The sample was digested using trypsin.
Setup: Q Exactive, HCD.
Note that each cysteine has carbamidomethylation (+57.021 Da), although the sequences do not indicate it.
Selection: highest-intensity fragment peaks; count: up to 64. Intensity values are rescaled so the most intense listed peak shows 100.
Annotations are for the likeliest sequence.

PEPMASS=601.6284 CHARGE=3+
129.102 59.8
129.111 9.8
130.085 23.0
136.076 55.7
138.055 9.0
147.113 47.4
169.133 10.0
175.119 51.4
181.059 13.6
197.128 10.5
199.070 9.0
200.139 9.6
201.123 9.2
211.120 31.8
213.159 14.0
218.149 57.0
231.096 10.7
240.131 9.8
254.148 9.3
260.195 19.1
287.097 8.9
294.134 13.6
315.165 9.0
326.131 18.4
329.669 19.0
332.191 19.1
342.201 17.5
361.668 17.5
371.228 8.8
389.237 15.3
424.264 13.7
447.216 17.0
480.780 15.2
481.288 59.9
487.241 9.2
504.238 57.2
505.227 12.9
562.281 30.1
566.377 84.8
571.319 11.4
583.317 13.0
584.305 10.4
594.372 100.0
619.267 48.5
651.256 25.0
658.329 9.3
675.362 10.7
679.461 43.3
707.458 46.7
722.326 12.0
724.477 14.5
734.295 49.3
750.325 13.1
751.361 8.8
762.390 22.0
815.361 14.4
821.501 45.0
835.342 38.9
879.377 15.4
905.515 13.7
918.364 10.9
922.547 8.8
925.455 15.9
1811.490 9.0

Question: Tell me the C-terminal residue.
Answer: Lysine (K).

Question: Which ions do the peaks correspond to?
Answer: 147.113: y(1) +K, 218.149: y(2) +A, 447.216: y(5) +GGD, 504.238: y(6) +G, 619.267: y(7) +D, 734.295: y(8) +D, 835.342: y(9) +T, 424.264: b(4), 481.288: b(5) +G, 594.372: b(6) +I, 707.458: b(7) +L, 821.501: b(8) +N, 129.102: y(1)-18, 130.085: y(1)-17, 200.139: y(2)-18, 201.123: y(2)-17, 315.165: y(3)-18, 211.120: b(2)-17, 566.377: a(6), 679.461: a(7), 169.133: internal PV-28, 197.128: internal PV, 254.148: internal PVG, 287.097: internal DGGG

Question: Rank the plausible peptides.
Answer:
#1 ARPVGILNM[+15.9949]TDDGGGDAK 0.99

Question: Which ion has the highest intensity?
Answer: Ion: b(6). m/z: 594.372. Corresponds to the first 6 residues (ARPVGI), charge 1+.

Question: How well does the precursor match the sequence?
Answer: The calculated m/z comes out at 601.6282, for an error of +0.3 ppm.